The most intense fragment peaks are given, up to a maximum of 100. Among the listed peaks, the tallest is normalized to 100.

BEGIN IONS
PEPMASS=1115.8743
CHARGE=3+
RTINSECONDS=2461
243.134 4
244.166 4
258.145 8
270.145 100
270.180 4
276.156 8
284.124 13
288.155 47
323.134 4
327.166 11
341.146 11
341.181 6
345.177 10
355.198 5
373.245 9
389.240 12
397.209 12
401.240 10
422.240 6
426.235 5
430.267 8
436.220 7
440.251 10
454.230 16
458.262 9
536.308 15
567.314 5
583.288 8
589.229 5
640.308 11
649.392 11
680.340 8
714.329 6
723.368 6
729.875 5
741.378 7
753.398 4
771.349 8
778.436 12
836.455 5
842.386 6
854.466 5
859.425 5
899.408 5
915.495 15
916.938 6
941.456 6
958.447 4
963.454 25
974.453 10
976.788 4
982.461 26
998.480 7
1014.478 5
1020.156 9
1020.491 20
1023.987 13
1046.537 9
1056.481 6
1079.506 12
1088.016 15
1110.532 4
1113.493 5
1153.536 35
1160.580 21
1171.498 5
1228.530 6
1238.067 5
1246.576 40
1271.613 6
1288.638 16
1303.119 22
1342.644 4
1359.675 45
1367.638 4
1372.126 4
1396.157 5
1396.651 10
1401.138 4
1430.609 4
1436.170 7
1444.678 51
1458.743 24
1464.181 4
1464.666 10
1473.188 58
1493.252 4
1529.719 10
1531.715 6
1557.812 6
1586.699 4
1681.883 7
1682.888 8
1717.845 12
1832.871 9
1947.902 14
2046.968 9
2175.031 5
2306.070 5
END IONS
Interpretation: STVIGPGELWMQVDDC(cam)VVAQNMHELFLEK (prob. 99%)
Formula: C147H229N37O46S3 | Error: +3.9 ppm | Matched intensity: 78% | Taxon: Homo sapiens | Measured neutral mass: 3344.601 Da | Order not shown by the fragments: S1-V3, E28-K29
Peak annotations:
  276.16 y_2
  389.24 y_3
  536.31 y_4
  649.39 y_5
  778.44 y_6
  915.50 y_7
  1046.54 y_8
  1160.58 y_9
  1288.64 y_10
  1359.68 y_11
  680.34 y_11^2
  1458.74 y_12
  729.88 y_12^2
  1557.81 y_13
  1717.85 y_14
  859.43 y_14^2
  1832.87 y_15
  916.94 y_15^2
  1947.90 y_16
  974.45 y_16^2
  2046.97 y_17
  1023.99 y_17^2
  2175.03 y_18
  1088.02 y_18^2
  2306.07 y_19
  1153.54 y_19^2
  1246.58 y_20^2
  1303.12 y_21^2
  1367.64 y_22^2
  1396.16 y_23^2
  1444.68 y_24^2
  1473.19 y_25^2
  1529.72 y_26^2
  1020.16 y_26^3
  288.16 b_3
  401.24 b_4
  458.26 b_5
  741.38 b_8
  854.47 b_9
  258.15 y_2-18
  1271.61 y_10-17
  1342.64 y_11-17
  1079.51 y_18-17^2
  1238.07 y_20-17^2
  1436.17 y_24-17^2
  1464.18 y_25-18^2
  1464.67 y_25-17^2
  270.15 b_3-18
  440.25 b_5-18
  723.37 b_8-18
  836.46 b_9-18
  1396.65 b_25-18^2
  373.25 a_4
  430.27 a_5
  243.13 int EL
  270.18 int VIG
  284.12 int PGE
  341.15 int GPGE
  397.21 int PGEL
  583.29 int PGELW
  714.33 int PGELWM
  1020.49 y_26^3 13C

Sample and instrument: The sample originates from Homo sapiens. Conditions of this sample: strain: HEK293T; material: cells; treatment: MAGED2 wild type bait; genotype: MAGED2 wild type. Digestion: trypsin. The fragments were produced by HCD.